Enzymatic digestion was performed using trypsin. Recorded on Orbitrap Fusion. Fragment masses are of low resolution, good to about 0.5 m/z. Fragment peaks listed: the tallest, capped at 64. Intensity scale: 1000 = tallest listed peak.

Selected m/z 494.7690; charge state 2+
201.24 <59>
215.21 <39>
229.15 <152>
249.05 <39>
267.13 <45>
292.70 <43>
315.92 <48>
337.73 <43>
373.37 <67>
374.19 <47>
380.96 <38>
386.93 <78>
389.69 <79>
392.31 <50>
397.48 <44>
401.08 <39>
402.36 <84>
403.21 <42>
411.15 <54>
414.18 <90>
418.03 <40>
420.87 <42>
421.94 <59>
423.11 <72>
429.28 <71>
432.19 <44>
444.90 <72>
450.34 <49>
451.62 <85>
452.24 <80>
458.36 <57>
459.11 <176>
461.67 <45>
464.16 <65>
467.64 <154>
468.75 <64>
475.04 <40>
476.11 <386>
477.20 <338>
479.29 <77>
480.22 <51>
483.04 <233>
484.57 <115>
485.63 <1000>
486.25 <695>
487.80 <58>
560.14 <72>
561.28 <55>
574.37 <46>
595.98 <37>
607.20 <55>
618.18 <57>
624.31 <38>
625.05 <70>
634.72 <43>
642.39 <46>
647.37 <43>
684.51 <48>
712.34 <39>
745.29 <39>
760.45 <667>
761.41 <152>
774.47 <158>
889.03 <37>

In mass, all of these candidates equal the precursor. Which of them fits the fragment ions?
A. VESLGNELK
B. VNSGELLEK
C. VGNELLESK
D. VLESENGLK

A

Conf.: 95%
Peak labels: 201.24 a2, 229.15 b2, 429.28 b4, 485.63 prec-H2O 2+, 712.34 b7-NH3, 760.45 y7, 761.41 y7 isotope